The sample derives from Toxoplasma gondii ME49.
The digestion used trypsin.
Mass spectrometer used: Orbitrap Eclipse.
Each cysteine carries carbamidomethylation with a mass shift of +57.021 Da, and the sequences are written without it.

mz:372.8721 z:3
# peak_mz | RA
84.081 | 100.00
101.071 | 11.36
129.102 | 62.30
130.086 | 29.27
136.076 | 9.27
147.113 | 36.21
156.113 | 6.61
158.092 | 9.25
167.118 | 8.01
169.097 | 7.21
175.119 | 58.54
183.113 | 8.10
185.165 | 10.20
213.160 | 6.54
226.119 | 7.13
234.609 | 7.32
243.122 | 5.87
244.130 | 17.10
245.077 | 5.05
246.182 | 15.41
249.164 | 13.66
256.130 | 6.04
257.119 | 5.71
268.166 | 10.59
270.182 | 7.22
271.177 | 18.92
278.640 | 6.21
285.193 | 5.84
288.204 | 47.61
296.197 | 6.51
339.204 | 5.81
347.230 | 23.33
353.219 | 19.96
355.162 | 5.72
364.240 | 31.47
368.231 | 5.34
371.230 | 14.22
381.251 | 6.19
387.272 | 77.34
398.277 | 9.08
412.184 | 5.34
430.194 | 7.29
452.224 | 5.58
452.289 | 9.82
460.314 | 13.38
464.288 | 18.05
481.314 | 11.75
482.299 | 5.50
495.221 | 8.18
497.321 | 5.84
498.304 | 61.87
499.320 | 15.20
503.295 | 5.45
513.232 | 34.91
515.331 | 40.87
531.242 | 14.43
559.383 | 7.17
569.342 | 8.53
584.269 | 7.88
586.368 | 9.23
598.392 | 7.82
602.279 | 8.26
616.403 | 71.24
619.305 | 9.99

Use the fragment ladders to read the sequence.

The precursor at m/z 372.8721, charge 3+, has a neutral mass of 1115.594 Da.

y ions in order from the C-terminus, measured from water plus a proton (19.018):
y1 175.119: +156.101 = R
y2 288.204: +113.085 = L/I
y3 387.272: +99.068 = V
y4 515.331: +128.059 = Q
y5 586.368: +71.037 = A
Difference between MH+ and the last y ion: 530.23 = a stretch that the mass alone does not identify

Start at 1.007 (a proton) and follow the b series from the N-terminus:
b2 244.130: +243.123 = tentatively D + K, or R + S, order unknown
b 430.194: +186.064 = tentatively W, or A + D, or E + G, order unknown
b 531.242: +101.048 = T
b 602.279: +71.037 = A

These singly charged ions give only part of the sequence: [243.123][186.064]TAQVLR. L stands for leucine or isoleucine, which have the same mass.

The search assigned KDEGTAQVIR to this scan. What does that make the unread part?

- KD: calculated 243.122, observed 243.123
- EG: calculated 186.064, observed 186.064
The whole peptide comes to 1115.593 Da, against 1115.594 measured.

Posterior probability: 99%
Identified fragments:
- 175.119: y1+ +R
- 288.204: y2+ +I
- 387.272: y3+ +V
- 515.331: y4+ +Q
- 586.368: y5+ +A
- 244.130: b2+ +KD
- 430.194: b4+ +EG
- 531.242: b5+ +T
- 602.279: b6+ +A
- 158.092: y1-NH3+
- 271.177: y2-NH3+
- 497.321: y4-H2O+
- 498.304: y4-NH3+
- 569.342: y5-NH3+
- 226.119: b2-H2O+
- 355.162: b3-H2O+
- 412.184: b4-H2O+
- 513.232: b5-H2O+
- 257.119: b5-H2O++
- 584.269: b6-H2O+
- 84.081: imm K-NH3
- 101.071: imm Q